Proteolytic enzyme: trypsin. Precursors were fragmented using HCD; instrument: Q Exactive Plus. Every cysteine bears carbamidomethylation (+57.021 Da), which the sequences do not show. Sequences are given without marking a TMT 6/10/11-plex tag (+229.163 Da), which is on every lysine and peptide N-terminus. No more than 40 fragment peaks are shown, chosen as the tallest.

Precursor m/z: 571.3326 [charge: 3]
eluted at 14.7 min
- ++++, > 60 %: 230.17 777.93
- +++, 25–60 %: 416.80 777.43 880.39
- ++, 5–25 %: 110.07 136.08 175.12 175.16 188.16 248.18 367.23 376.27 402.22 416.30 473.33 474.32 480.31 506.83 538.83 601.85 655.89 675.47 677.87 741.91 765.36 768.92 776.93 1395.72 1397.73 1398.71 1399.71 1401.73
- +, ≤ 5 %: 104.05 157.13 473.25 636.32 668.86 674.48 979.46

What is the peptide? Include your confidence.
GDAYEDVKK
Confidence in the match: firm, 99%

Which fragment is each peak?
376.27  y1 +K
416.80  y3++ +VK
474.32  y4++ +D
538.83  y5++ +E
655.89  y7++ +AY
402.22  b2 +GD
473.25  b3 +A
636.32  b4 +Y
765.36  b5 +E
880.39  b6 +D
979.46  b7 +V
668.86  b8++ +K
136.08  immonium Y
230.17  whole tag

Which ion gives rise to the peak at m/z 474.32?
m/z 474.32 is y4++: the last 4 residues (DVKK), charge 2+.